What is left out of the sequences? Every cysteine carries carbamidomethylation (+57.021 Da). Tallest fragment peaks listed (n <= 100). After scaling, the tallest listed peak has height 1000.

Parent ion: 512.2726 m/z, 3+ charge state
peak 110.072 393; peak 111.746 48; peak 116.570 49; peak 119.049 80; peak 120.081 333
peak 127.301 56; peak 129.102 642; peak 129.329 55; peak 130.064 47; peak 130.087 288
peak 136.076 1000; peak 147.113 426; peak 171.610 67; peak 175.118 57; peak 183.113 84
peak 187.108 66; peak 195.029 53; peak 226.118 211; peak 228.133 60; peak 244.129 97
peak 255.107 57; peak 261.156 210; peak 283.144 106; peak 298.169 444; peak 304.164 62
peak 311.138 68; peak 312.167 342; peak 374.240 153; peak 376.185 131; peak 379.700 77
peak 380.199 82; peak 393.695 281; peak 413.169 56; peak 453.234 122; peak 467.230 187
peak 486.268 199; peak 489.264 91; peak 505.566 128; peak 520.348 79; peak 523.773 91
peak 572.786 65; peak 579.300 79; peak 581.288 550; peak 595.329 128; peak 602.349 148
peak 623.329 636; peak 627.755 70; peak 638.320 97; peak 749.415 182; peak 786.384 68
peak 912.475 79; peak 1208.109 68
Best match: DRITHYFIDLNK (near certain)
PTMs: none; Formula: C70H107N19O20; Monoisotopic mass: 1533.7940 Da; Precursor mass error: +1.3 ppm; Share of listed intensity explained: 75%; Bond coverage: 8 of 11; Residues the ladder does not order: D1-T4
Peak assignments:
* 110.072 = immonium H
* 120.081 = immonium F
* 129.102 = y1-H2O
* 130.087 = y1-NH3
* 136.076 = immonium Y
* 147.113 = y1
* 228.133 = LN internal
* 244.129 = y2-NH3
* 255.107 = b2-NH3
* 261.156 = y2
* 283.144 = YF-CO internal
* 311.138 = YF internal
* 312.167 = b5 2+
* 374.240 = y3
* 376.185 = FID internal
* 393.695 = b6 2+
* 467.230 = b7 2+
* 486.268 = b4
* 489.264 = y4
* 523.773 = b8 2+
* 581.288 = b9 2+
* 595.329 = a5
* 602.349 = y5
* 623.329 = b5
* 749.415 = y6
* 786.384 = b6
* 912.475 = y7

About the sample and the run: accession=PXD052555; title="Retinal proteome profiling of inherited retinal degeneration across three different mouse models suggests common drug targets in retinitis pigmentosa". The biological source of the sample is Mus musculus. Conditions of this sample: material: retina; genotype: Pde6b rd10 homozygous; health: retinitis pigmentosa model; time: postnatal day 38; setting: dark rearing to postnatal day 28, then cyclic light rearing for 9 days; sex: female. Proteins were cut into peptides with trypsin. Instrument: Q Exactive; fragmentation: HCD.